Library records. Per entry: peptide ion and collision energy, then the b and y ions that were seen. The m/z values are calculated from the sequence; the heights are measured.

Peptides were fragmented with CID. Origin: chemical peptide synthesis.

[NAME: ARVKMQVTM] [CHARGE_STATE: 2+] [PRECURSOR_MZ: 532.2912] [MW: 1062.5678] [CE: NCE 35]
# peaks
150.058|1 y1, 228.146|22 b2, 228.158|22 b4^2+, 251.106|47 y2, 293.678|4 b5^2+, 327.214|16 b3, 350.174|5 y3, 357.708|11 b6^2+
369.188|4 y6^2+, 407.242|85 b7^2+, 418.722|1 y7^2+, 455.309|40 b4, 457.766|100 b8^2+, 478.233|8 y4, 496.773|3 y8^2+, 586.349|28 b5
609.273|5 y5, 714.408|53 b6, 737.368|4 y6, 813.476|80 b7, 836.437|7 y7, 914.524|5 b8, 992.538|1 y8

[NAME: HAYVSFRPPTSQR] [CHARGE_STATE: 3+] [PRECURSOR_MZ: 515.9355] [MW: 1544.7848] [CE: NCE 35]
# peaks
152.092|1 y2^2+, 175.119|1 y1, 195.608|1 y3^2+, 209.103|18 b2, 236.121|1 b4^2+, 246.132|1 y4^2+, 279.637|1 b5^2+, 294.659|1 y5^2+
303.178|1 y2, 343.185|2 y6^2+, 372.167|5 b3, 390.210|1 y3, 421.236|1 y7^2+, 431.222|11 b7^2+, 471.235|4 b4, 479.748|1 b8^2+
491.257|1 y4, 494.770|3 y8^2+, 528.275|1 b9^2+, 538.286|17 y9^2+, 558.267|1 b5, 587.820|23 y10^2+, 588.310|18 y5, 622.315|1 b11^2+
685.363|12 y6, 686.344|7 b12^2+, 705.336|100 b6, 841.464|1 y7, 861.437|1 b7, 958.489|1 b8, 988.532|1 y8, 1055.542|1 b9
1075.564|1 y9, 1156.590|1 b10, 1243.622|1 b11

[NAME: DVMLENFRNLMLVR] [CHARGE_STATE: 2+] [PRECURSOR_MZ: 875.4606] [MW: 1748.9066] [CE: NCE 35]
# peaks
274.187|1 y2, 346.143|2 b3, 387.271|2 y3, 451.274|3 y7^2+, 459.227|2 b4, 503.245|5 b8^2+, 518.312|6 y4, 524.808|3 y8^2+
560.266|2 b9^2+, 581.829|12 y9^2+, 588.270|3 b5, 616.808|5 b10^2+, 631.396|9 y5, 646.351|2 y10^2+, 702.313|4 b6, 702.893|2 y11^2+
745.439|13 y6, 768.413|9 y12^2+, 788.405|11 b13^2+, 817.947|100 y13^2+, 849.381|9 b7, 901.540|3 y7, 1005.482|6 b8, 1048.608|5 y8
1119.525|4 b9, 1162.651|5 y9, 1232.609|4 b10, 1363.650|4 b11, 1404.778|1 y11, 1476.734|3 b12, 1575.802|8 b13

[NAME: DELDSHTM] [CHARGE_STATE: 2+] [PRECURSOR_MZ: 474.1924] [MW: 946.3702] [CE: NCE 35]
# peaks
150.058|1 y1, 238.102|1 y4^2+, 245.077|68 b2, 251.106|3 y2, 295.616|1 y5^2+, 349.143|1 b6^2+, 352.158|4 y6^2+, 358.161|19 b3
388.165|4 y3, 399.667|2 b7^2+, 416.679|1 y7^2+, 475.197|1 y4, 560.220|1 b5, 590.224|61 y5, 697.279|3 b6, 703.308|100 y6
798.326|4 b7, 832.351|1 y7

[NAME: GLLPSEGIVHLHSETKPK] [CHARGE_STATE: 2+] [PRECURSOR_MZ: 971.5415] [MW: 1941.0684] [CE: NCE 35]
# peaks
284.197|1 b3, 372.261|1 y3, 381.250|1 b4, 468.282|1 b5, 473.308|5 y4, 502.282|1 b10^2+, 588.330|1 y10^2+, 597.324|1 b6
602.351|2 y5, 627.354|1 b12^2+, 654.346|2 b7, 670.870|1 b13^2+, 673.383|4 y12^2+, 689.383|7 y6, 735.391|2 b14^2+, 737.904|2 y13^2+
767.430|3 b8, 785.915|7 b15^2+, 826.442|16 y7, 829.947|100 y15^2+, 849.962|27 b16^2+, 866.498|5 b9, 886.489|9 y16^2+, 898.489|4 b17^2+
939.526|10 y8, 1003.557|7 b10, 1076.585|21 y9, 1116.641|13 b11, 1175.653|13 y10, 1253.700|9 b12, 1288.737|3 y11, 1340.732|2 b13
1345.759|10 y12, 1469.775|8 b14, 1474.801|1 y13, 1561.833|2 y14, 1570.822|1 b15, 1658.886|7 y15, 1698.917|11 b16, 1771.970|1 y16

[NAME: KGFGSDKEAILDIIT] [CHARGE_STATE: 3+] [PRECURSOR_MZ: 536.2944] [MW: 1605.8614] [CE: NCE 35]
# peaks
186.124|1 b2, 233.150|2 y2, 239.126|1 b5^2+, 333.192|1 b3, 346.234|1 y3, 360.687|1 b7^2+, 390.214|1 b4, 425.209|1 b8^2+
460.727|1 b9^2+, 461.261|3 y4, 477.246|1 b5, 508.305|2 y9^2+, 517.269|5 b10^2+, 565.819|1 y10^2+, 573.811|4 b11^2+, 574.345|5 y5
592.273|1 b6, 609.335|1 y11^2+, 631.325|7 b12^2+, 637.846|1 y12^2+, 687.867|21 b13^2+, 711.380|1 y13^2+, 720.367|1 b7, 739.891|1 y14^2+
744.409|100 b14^2+, 758.466|1 y7, 849.410|1 b8, 887.508|1 y8, 920.447|1 b9, 1033.531|1 b10, 1130.630|1 y10, 1146.615|1 b11
1261.642|1 b12